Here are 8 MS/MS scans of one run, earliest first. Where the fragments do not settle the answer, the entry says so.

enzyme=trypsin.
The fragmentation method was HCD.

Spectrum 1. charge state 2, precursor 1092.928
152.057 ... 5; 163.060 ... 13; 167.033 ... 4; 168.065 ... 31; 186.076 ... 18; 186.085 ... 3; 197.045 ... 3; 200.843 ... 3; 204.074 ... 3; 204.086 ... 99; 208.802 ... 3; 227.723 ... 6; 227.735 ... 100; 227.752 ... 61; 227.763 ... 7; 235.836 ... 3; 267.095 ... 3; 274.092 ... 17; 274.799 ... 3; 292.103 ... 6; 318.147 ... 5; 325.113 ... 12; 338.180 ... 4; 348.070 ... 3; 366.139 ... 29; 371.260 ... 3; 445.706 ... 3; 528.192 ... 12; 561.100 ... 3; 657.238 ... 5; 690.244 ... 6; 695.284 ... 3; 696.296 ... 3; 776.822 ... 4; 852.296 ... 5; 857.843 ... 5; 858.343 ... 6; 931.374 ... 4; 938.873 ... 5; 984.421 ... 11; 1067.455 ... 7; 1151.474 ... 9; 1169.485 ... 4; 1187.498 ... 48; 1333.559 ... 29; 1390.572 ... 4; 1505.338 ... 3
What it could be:
#1 NASNMEYR plus an N-glycan near 1200 Da; its composition is open - 0.90
Annotated peaks: 338.180 y2 +YR | 186.085 b2 +NA | 695.284 y5-NH3 | 168.065 oxonium HexNAc-2H2O | 186.076 oxonium HexNAc-H2O | 204.086 oxonium HexNAc | 366.139 oxonium HexHexNAc | 528.192 oxonium Hex2HexNAc | 776.822 Y3 2+ | 857.843 Y4 2+ | 938.873 Y5 2+ | 984.421 Y0 | 1187.498 Y1 | 1333.559 Y1+Fuc | 1390.572 Y2 | 858.343 Y4 2+ 13C

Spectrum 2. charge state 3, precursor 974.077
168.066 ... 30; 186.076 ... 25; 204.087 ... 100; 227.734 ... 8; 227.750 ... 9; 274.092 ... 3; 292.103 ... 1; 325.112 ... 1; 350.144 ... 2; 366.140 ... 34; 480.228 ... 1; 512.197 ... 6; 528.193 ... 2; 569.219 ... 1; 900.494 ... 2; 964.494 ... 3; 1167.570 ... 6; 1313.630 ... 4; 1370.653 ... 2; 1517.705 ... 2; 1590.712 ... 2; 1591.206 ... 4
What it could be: no confident match

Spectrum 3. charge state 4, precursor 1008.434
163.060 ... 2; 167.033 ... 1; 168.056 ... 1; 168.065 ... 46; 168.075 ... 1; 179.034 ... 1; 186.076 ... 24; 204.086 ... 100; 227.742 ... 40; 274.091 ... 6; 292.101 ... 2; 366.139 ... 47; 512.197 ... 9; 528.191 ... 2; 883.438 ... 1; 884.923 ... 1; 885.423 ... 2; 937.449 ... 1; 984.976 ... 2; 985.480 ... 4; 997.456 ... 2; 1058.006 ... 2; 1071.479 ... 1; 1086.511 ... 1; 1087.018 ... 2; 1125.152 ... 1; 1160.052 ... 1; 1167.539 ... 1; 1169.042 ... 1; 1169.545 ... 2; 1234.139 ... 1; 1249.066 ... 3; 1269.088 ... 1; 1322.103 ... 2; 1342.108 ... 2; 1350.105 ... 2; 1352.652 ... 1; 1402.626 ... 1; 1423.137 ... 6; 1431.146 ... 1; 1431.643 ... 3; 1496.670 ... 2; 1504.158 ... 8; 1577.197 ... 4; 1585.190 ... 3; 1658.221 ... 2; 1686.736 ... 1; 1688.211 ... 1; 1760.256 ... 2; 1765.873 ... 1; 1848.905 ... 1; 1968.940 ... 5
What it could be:
#1 ISPGKN(+2262.81)ATGMEVGWYR picked at isotope +2 - 0.90
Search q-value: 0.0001
Annotated peaks: 997.456 y8 | 1169.545 y10 +AT | 1086.511 b11 | 168.065 oxonium HexNAc-2H2O | 186.076 oxonium HexNAc-H2O | 204.086 oxonium HexNAc | 274.091 oxonium NeuAc-H2O | 292.101 oxonium NeuAc | 366.139 oxonium HexHexNAc | 512.197 oxonium HexHexNAcFuc | 528.191 oxonium Hex2HexNAc | 883.438 Y0 2+ | 984.976 Y1 2+ | 1058.006 Y1+Fuc 2+ | 1167.539 Y3 2+ | 1765.873 Y0 | 1968.940 Y1 | 985.480 Y1 2+ 13C

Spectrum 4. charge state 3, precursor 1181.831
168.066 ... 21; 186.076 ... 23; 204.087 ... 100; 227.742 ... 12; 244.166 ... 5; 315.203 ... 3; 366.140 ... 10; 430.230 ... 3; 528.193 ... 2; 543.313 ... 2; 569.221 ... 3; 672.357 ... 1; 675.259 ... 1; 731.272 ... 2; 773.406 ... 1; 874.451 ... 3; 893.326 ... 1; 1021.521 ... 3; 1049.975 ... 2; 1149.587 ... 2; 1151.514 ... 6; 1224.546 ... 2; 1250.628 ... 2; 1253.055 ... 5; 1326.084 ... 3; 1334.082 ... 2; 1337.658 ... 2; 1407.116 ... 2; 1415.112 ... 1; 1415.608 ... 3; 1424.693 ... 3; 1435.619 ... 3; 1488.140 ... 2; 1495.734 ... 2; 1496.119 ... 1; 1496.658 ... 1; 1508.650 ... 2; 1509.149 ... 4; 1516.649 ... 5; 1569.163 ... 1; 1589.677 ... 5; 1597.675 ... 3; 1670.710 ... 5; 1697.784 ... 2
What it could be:
#1 GTN(+1444.53)ESDASSTQFTTEIDAPK - 0.90
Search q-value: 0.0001
Annotated peaks: 244.166 y2 +PK | 315.203 y3 +A | 430.230 y4 +D | 543.313 y5 +I | 672.357 y6 +E | 773.406 y7 +T | 874.451 y8 +T | 1021.521 y9 +F | 1149.587 y10 +Q | 1250.628 y11 +T | 1337.658 y12 +S | 1424.693 y13 +S | 1495.734 y14 +A | 1697.784 y16 +SD | 675.259 b7 | 168.066 oxonium HexNAc-2H2O | 186.076 oxonium HexNAc-H2O | 204.087 oxonium HexNAc | 366.140 oxonium HexHexNAc | 528.193 oxonium Hex2HexNAc | 1049.975 Y0 2+ | 1151.514 Y1 2+ | 1224.546 Y1+Fuc 2+ | 1253.055 Y2 2+ | 1326.084 Y2+Fuc 2+ | 1334.082 Y3 2+ | 1415.112 Y4 2+ | 1415.608 Y4 2+ 13C

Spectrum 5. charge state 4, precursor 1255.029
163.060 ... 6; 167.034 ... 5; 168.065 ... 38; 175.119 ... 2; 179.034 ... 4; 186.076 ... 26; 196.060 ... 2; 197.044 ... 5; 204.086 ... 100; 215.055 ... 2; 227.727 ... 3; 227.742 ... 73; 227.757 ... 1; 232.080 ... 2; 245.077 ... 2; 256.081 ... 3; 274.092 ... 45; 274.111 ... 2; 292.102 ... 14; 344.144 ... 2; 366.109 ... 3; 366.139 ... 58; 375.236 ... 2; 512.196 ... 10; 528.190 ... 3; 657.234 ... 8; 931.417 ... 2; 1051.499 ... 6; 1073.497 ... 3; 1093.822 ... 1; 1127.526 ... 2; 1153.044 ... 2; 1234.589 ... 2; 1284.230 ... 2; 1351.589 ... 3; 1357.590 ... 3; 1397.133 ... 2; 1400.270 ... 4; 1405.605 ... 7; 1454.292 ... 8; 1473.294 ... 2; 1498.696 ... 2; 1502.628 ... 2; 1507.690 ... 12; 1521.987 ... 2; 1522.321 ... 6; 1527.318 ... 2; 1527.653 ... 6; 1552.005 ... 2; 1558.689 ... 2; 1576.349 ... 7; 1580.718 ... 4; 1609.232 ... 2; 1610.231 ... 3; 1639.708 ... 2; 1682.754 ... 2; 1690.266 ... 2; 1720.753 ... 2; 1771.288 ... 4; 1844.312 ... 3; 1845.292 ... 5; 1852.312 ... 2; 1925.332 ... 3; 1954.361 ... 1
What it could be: unidentified

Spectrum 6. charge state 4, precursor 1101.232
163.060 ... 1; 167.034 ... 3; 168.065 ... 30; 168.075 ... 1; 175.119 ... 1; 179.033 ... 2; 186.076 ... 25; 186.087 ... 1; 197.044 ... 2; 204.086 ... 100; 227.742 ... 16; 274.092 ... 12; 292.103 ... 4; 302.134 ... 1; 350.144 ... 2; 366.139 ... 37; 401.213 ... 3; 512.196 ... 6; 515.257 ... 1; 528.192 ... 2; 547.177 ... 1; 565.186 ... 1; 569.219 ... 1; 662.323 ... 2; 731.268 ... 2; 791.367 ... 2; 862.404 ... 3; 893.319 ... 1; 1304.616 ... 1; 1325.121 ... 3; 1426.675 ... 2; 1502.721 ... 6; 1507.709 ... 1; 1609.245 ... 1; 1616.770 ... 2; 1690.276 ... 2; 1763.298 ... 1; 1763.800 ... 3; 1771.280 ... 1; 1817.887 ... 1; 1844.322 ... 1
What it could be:
#1 SDVLNTSLNPTSQQVAEFNPER with an N-glycan of about 1956 Da, composition not settled - 0.90
Annotated peaks: 175.119 y1 +R | 401.213 y3 +PE | 515.257 y4 +N | 662.323 y5 +F | 791.367 y6 +E | 862.404 y7 +A | 1304.616 y11 | 1502.721 y13 +PT | 1616.770 y14 +N | 302.134 b3 +SDV | 168.065 oxonium HexNAc-2H2O | 186.076 oxonium HexNAc-H2O | 204.086 oxonium HexNAc | 366.139 oxonium HexHexNAc | 512.196 oxonium HexHexNAcFuc | 528.192 oxonium Hex2HexNAc | 1325.121 Y1 2+ | 1426.675 Y2 2+ | 1507.709 Y3 2+

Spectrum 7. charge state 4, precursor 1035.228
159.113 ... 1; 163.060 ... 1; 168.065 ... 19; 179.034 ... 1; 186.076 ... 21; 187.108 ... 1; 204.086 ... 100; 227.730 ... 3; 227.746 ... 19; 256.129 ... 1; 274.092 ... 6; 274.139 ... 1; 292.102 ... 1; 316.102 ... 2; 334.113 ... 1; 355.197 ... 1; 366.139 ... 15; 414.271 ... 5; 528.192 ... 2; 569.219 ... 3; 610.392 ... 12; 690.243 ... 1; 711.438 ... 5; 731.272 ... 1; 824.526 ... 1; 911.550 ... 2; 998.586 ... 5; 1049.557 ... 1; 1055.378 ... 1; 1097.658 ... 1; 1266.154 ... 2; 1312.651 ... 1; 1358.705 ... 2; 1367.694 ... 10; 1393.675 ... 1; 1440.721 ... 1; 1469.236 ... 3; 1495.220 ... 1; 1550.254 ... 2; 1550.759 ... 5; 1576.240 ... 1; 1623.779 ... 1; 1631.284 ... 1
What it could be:
#1 SVSVAAGDSATLNC(+57.02)TVSSLTPVGPIK with an N-glycan of about 1607 Da, composition not settled - 0.90
Annotated peaks: 414.271 y4 | 610.392 y6 +PV | 711.438 y7 +T | 824.526 y8 +L | 911.550 y9 +S | 998.586 y10 +S | 1097.658 y11 +V | 187.108 b2 +SV | 274.139 b3 +S | 256.129 b3-H2O | 355.197 b4-H2O | 159.113 a2 | 168.065 oxonium HexNAc-2H2O | 186.076 oxonium HexNAc-H2O | 204.086 oxonium HexNAc | 366.139 oxonium HexHexNAc | 528.192 oxonium Hex2HexNAc | 1266.154 Y0 2+ | 1367.694 Y1 2+ | 1440.721 Y1+Fuc 2+ | 1469.236 Y2 2+ | 1550.254 Y3 2+ | 1631.284 Y4 2+ | 1550.759 Y3 2+ 13C

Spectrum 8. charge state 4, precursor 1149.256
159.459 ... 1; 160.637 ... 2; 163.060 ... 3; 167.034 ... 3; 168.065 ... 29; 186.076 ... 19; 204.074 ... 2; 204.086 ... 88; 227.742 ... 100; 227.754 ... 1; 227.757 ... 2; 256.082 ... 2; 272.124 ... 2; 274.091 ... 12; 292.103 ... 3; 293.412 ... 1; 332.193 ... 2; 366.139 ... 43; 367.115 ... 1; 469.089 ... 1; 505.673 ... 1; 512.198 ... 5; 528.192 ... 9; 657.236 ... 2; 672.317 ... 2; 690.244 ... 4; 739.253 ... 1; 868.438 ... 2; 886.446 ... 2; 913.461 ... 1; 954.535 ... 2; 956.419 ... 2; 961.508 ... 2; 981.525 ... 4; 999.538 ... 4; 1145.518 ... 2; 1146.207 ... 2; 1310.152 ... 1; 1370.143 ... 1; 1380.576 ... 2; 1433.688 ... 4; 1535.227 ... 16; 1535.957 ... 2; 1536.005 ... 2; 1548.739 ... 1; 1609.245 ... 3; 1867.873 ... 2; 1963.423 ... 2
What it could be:
#1 AEALGETLTLPGLVSADNGTYTC(+57.02)EAANK carrying about 1728 Da of N-glycan of unsettled composition - 0.90
Annotated peaks: 332.193 y3 +ANK | 956.419 y8 | 1867.873 y18 | 272.124 b3 +AEA | 672.317 b7 | 886.446 b9 +LT | 999.538 b10 +L | 868.438 b9-H2O | 981.525 b10-H2O | 168.065 oxonium HexNAc-2H2O | 186.076 oxonium HexNAc-H2O | 204.086 oxonium HexNAc | 366.139 oxonium HexHexNAc | 512.198 oxonium HexHexNAcFuc | 528.192 oxonium Hex2HexNAc | 1145.518 Y3 3+ | 1433.688 Y0 2+ | 1535.227 Y1 2+